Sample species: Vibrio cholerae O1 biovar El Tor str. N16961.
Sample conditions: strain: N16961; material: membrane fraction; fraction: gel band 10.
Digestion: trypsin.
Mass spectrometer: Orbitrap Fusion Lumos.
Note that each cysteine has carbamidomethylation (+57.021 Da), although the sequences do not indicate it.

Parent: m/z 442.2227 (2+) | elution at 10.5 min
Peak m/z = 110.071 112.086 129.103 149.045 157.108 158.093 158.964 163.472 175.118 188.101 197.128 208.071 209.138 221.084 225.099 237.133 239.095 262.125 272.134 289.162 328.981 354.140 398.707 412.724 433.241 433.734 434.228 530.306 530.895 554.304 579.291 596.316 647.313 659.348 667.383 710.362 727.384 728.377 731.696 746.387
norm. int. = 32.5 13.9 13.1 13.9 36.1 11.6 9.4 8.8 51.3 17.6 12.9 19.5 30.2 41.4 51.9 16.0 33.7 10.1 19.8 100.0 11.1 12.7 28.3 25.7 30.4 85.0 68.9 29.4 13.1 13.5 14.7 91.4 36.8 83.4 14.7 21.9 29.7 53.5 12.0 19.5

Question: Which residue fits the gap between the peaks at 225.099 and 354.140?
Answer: The residue matching the gap of 129.041 is glutamate (E), residue mass 129.043.

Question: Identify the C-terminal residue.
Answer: That is arginine (R).

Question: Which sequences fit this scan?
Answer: {"SHENQLR": "fairly confident, 95%"}

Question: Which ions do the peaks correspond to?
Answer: 110.071 -> imm. H; 112.086 -> imm. R-NH3; 157.108 -> y1-H2O; 158.093 -> y1-NH3; 175.118 -> y1; 225.099 -> b2; 354.140 -> b3; 398.707 -> y6++; 530.306 -> y4; 659.348 -> y5